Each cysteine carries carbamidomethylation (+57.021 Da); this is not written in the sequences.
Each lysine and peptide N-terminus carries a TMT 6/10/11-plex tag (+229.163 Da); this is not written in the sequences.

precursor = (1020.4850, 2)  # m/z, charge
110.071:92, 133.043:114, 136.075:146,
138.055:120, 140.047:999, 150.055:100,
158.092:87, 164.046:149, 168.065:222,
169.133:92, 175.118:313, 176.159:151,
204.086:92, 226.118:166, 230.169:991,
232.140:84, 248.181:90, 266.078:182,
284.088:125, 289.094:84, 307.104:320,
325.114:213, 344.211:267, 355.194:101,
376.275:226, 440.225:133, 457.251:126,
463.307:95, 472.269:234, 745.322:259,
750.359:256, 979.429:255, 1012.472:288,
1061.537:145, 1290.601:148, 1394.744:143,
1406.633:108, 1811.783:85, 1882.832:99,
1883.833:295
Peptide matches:
  NQYDNDVTVW(diox)SPQGR - good, 85%
PTMs: dioxidation on W10
Theoretical neutral mass: 2038.9547 Da
Precursor error: +0.3 ppm
Backbone bonds with an ion: 7 of 14
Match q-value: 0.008
Protein: Proteasome subunit alpha type (NEMVEDRAFT_v1g10968, A7SI51)
Species: Nematostella vectensis
Measured neutral mass: 2038.955 Da
Residues the ladder does not order: Y3-D4, N5-D6, V7-S11, P12-Q13
Peaks accounted for:
m/z 136.075: imm Y
m/z 158.092: y1-NH3
m/z 175.118: y1
m/z 230.169: intact tag
m/z 232.140: y2
m/z 344.211: b1
m/z 440.225: y4-NH3
m/z 457.251: y4
m/z 472.269: b2
m/z 745.322: y6-NH3
m/z 750.359: b4
m/z 979.429: b6
m/z 1061.537: y9
m/z 1290.601: y11

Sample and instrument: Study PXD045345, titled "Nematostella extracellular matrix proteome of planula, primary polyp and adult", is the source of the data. Derived from Nematostella vectensis. The sample: material: decellularized mesoglea (extracellular matrix). The enzyme used for digestion was trypsin. Instrument of acquisition: Q Exactive.